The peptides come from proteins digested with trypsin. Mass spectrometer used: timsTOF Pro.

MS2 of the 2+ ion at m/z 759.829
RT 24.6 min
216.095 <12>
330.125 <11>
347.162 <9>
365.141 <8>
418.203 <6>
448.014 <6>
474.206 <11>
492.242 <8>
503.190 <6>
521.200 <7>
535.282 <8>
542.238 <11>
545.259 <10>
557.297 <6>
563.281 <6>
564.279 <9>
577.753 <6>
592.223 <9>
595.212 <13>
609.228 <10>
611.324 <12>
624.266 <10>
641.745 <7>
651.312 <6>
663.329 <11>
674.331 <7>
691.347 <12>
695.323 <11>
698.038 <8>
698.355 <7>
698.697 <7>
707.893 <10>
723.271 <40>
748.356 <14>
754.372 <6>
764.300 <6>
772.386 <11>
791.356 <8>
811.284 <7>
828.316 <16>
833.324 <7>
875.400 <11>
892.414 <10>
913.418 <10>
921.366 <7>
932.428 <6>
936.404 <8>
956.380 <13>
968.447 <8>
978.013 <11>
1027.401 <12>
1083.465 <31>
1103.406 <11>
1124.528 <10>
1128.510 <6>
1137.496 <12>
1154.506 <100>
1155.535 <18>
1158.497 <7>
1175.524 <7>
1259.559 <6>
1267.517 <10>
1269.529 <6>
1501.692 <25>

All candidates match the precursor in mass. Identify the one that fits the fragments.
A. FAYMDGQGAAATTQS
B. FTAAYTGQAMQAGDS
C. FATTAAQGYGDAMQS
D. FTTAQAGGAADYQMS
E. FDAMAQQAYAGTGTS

C
The b and y ion matches total 2 for A, 0 for B, 10 for C, 1 for D and 1 for E.

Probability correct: 99%
Ion assignments:
216.095,y2-H2O
492.242,b5
535.282,a6
563.281,b6
691.347,b7
748.356,b8
811.284,y8-NH3
828.316,y8
956.380,y9
968.447,b10
1027.401,y10
1083.465,b11
1137.496,b12-NH3
1154.506,b12
1267.517,b13-H2O